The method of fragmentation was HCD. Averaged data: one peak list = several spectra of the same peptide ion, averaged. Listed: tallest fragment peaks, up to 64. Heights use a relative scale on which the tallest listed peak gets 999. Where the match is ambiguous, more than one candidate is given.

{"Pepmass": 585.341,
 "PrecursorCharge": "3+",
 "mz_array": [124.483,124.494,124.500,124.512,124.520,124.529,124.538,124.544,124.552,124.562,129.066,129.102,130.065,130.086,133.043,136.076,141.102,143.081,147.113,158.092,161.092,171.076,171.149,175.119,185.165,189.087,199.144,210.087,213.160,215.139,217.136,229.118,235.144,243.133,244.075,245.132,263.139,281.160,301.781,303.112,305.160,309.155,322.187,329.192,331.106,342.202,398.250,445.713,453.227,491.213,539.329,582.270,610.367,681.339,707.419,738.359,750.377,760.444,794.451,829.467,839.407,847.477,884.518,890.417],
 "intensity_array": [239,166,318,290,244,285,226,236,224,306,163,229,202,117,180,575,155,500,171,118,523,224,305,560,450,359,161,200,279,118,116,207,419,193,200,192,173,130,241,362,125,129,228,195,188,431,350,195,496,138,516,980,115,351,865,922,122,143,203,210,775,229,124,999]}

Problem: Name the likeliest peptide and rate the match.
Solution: {"RQLPPPASLSPAPLPGR": 0.99}

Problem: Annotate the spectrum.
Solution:
mz,ion
158.092,y1-17
175.119,y1
329.192,y3
398.250,b3
539.329,y5
610.367,y6
707.419,y7
760.444,b7
794.451,y8
829.467,b8-18
847.477,b8

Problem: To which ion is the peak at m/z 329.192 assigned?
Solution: m/z 329.192 = y3; the last 3 residues (PGR), charge 1+.

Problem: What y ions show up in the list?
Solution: y1, y3, y5, y6, y7 and y8.

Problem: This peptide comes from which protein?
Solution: Enterobactin synthase component F (entF, P11454), residues 202 to 218.

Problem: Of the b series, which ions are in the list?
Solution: b3, b7 and b8.